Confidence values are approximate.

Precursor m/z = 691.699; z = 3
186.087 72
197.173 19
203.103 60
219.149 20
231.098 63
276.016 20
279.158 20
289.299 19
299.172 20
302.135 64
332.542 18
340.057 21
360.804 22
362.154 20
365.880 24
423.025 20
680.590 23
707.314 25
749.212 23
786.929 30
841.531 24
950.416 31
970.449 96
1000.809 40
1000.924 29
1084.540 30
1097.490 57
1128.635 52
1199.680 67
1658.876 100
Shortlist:
#1 TEALSGESVAAESIRPNLTK, 0.90
PTMs: none
Molecular formula: C87H149N25O33
Theoretical neutral mass: 2072.0750 Da
Bonds covered: 6 of 19
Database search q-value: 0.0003
Measured neutral mass: 2072.075 Da
Residues whose order the peaks leave open: T1-E2, S5-V9, A11-S13, I14-K20
Ion assignments:
m/z 841.53: y7
m/z 1128.64: y10 +AES
m/z 1199.68: y11 +A
m/z 1658.88: y16
m/z 231.10: b2 +TE
m/z 302.14: b3 +A
m/z 203.10: a2

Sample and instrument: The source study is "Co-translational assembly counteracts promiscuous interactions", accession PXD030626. Source organism: Saccharomyces cerevisiae. The sample: material: affinity pull-down eluate. Peptides were generated by digestion with trypsin. The data come from Orbitrap Fusion Lumos. These are deconvoluted peaks, so an ion of higher charge, the precursor included, can appear at its 1+ m/z.